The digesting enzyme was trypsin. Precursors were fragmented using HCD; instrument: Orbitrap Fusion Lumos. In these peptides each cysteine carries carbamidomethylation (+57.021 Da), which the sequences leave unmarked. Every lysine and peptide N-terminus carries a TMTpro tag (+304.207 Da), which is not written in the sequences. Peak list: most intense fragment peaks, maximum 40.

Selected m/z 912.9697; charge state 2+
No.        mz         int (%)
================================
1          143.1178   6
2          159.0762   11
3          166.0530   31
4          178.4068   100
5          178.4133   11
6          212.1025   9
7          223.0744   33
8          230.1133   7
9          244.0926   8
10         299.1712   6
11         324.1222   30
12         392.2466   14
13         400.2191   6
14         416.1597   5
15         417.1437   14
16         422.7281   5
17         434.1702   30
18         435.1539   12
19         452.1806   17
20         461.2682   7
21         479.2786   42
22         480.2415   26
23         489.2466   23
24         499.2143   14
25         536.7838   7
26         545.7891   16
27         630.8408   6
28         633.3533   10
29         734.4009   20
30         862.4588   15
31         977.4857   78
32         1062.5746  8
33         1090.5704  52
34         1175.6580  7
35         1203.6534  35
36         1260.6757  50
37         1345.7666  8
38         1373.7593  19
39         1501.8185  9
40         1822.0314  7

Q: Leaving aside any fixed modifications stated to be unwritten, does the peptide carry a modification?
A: Yes, the peptide bears oxidation on M15.

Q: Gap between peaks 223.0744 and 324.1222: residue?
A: Peak-to-peak difference 101.0478; matches threonine (T), residue mass 101.0477.

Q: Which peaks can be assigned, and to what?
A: 166.0530 y(1), 223.0744 y(2), 324.1222 y(3), 452.1806 y(4), 392.2466 b(1), 479.2786 b(2), 633.3533 b(4), 734.4009 b(5), 862.4588 b(6), 977.4857 b(7), 1090.5704 b(8), 1203.6534 b(9), 1260.6757 b(10), 1373.7593 b(11), 1501.8185 b(12), 159.0762 y(2)-CH4SO, 434.1702 y(4)-H2O, 435.1539 y(4)-NH3, 461.2682 b(2)-H2O, 1062.5746 a(8), 1175.6580 a(9), 1345.7666 a(11), 212.1025 internal-TQ-H2O, 230.1133 internal-TQ, 244.0926 internal-QD, 299.1712 internal-GIQ, 400.2191 internal-GIQT, 499.2143 internal-PGTQD

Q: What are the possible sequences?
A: SSPGTQDLLGIQTGM[Oxidation] [secure, 99%]

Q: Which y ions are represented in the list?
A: y1, y2, y3 and y4.

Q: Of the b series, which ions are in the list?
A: b1, b2, b4, b5, b6, b7, b8, b9, b10, b11 and b12.

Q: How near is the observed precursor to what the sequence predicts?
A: m/z (calc) = 912.9703; error = -0.6 ppm.

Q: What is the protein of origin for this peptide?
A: Centrosomal protein of 170 kDa (CEP170, Q5SW79), residues 312 to 326.